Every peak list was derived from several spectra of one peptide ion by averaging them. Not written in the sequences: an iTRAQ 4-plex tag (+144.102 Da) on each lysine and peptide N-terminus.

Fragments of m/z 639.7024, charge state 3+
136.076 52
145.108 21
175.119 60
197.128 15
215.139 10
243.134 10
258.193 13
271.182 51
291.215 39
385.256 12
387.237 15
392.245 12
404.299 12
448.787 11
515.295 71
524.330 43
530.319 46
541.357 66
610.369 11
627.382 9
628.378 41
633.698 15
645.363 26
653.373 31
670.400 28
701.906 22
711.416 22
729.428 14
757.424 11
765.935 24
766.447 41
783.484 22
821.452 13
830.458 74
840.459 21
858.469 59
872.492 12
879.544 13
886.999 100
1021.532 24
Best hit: LEQITEYLIEPLRR [99%]
Molecular formula: C84[13C]3H145N22[15N]O25
Share of listed intensity explained: 85%
Backbone bonds with an ion: 11 of 13
Order not shown by the fragments: P11-R13
Fragment assignments: y1 = 175.119, y4 = 541.357, y4++ = 271.182, y5 = 670.400, y6 = 783.484, y6++ = 392.245, y7++ = 448.787, y8++ = 530.319, y10++ = 645.363, y11++ = 701.906, y12++ = 765.935, y13++ = 830.458, b1 = 258.193, b2 = 387.237, b3 = 515.295, b4 = 628.378, b5 = 729.428, b6 = 858.469, b7 = 1021.532, y4-NH3 = 524.330, y5-NH3 = 653.373, y7-NH3 = 879.544, y12-NH3++ = 757.424, y13-H2O++ = 821.452, b4-H2O = 610.369, b5-H2O = 711.416, b6-H2O = 840.459, p-H2O+++ = 633.698, IT-H2O internal = 197.128, IT internal = 215.139, IE internal = 243.134, imm(Y) = 136.076, intact tag = 145.108, y12++ isotope = 766.447

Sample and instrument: Origin (species): Plasmodium falciparum. Ions fragmented via HCD.